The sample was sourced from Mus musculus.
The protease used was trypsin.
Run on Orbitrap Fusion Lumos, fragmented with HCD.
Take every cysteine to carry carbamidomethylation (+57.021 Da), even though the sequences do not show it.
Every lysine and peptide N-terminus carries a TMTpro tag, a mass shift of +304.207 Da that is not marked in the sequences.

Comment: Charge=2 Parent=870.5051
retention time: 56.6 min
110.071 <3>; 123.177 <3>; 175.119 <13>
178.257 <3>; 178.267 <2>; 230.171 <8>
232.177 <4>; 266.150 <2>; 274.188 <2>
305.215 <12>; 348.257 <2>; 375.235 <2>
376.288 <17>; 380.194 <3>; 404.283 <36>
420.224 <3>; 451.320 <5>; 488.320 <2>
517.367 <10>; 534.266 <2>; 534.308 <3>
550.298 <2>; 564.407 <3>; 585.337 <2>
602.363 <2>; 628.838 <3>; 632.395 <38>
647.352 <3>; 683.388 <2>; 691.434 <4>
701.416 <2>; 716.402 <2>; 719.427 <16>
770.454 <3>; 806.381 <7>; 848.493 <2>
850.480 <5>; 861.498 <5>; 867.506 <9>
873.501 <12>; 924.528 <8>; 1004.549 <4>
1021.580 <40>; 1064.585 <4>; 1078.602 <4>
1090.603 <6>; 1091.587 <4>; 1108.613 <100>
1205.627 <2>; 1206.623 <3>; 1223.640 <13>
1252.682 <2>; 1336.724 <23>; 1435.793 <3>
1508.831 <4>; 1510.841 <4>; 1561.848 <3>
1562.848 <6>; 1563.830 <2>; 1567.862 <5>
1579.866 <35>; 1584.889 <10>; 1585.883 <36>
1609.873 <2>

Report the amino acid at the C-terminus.
It is arginine (R).

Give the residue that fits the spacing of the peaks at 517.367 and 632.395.
The distance between the peaks is 115.028, which fits the residue mass of aspartate (D), 115.027.

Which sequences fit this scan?
VLDSPGPPANITVR
Match probability: 0.99

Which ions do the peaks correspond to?
175.12: y(1)
266.15: internal PPA
274.19: y(2)
305.22: tag ion
375.24: y(3)
376.29: a(1)
380.19: internal PPAN
404.28: b(1)
420.22: internal PGPPA
488.32: y(4)
517.37: b(2)
534.27: internal PGPPAN
585.34: y(5)-NH3
602.36: y(5)
632.40: b(3)
691.43: a(4)
701.42: b(4)-H2O
719.43: b(4)
770.45: y(7)
850.48: y(8)-NH3
861.50: p-H2O(2+)
867.51: y(8)
873.50: b(6)
924.53: y(9)
1004.55: y(10)-NH3
1021.58: y(10)
1090.60: y(11)-H2O
1091.59: y(11)-NH3
1108.61: y(11)
1205.63: y(12)-H2O
1206.62: y(12)-NH3
1223.64: y(12)
1252.68: b(10)
1336.72: y(13)

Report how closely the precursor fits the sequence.
The mass error is +3.1 ppm, as the calculated m/z is 870.5024.

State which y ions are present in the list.
y1, y2, y3, y4, y5, y7, y8, y9, y10, y11, y12 and y13.